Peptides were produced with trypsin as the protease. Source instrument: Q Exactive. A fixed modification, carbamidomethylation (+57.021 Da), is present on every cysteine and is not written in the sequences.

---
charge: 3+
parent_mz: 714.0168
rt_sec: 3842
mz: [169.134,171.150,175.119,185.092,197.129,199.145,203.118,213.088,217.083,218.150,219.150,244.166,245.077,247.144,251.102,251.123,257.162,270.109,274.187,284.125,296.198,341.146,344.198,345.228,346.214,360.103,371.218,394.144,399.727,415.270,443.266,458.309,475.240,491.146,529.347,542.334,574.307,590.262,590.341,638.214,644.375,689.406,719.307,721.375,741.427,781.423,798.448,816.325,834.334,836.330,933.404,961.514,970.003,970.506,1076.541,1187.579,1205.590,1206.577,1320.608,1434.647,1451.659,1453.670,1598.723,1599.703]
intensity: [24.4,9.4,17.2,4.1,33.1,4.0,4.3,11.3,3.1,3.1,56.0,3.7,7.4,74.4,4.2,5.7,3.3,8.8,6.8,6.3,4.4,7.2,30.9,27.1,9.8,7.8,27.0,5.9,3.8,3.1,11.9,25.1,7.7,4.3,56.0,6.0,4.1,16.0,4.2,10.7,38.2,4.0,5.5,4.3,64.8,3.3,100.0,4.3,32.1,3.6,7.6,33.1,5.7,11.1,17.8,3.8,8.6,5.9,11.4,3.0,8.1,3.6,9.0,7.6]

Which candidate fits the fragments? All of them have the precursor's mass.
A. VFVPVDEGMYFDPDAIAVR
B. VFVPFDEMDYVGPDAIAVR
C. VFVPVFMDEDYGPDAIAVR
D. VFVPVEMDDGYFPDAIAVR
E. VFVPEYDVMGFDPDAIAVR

Answer: C, VFVPVFMDEDYGPDAIAVR.

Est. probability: 99%
Peaks accounted for:
- int. VP-CO, 169.134
- y1, 175.119
- int. PD-CO, 185.092
- int. VP, 197.129
- int. PD, 213.088
- int. DE-CO, 217.083
- a2, 219.150
- int. DE, 245.077
- b2, 247.144
- y2-NH3, 257.162
- int. GPD, 270.109
- y2, 274.187
- int. PDA, 284.125
- int. VPV, 296.198
- int. GPDA, 341.146
- int. FVP, 344.198
- y3, 345.228
- b3, 346.214
- int. DED, 360.103
- y7^2, 371.218
- int. FMD, 394.144
- y8^2, 399.727
- a4, 415.270
- b4, 443.266
- y4, 458.309
- int. PVFM, 475.240
- int. MDED, 491.146
- y5, 529.347
- b5, 542.334
- int. PVFMD, 590.262
- y6, 644.375
- b6, 689.406
- int. PVFMDE, 719.307
- y7, 741.427
- y8-NH3, 781.423
- y8, 798.448
- y9, 961.514
- y10, 1076.541
- y11-H2O, 1187.579
- y11, 1205.590
- y12, 1320.608
- y13, 1451.659
- y14, 1598.723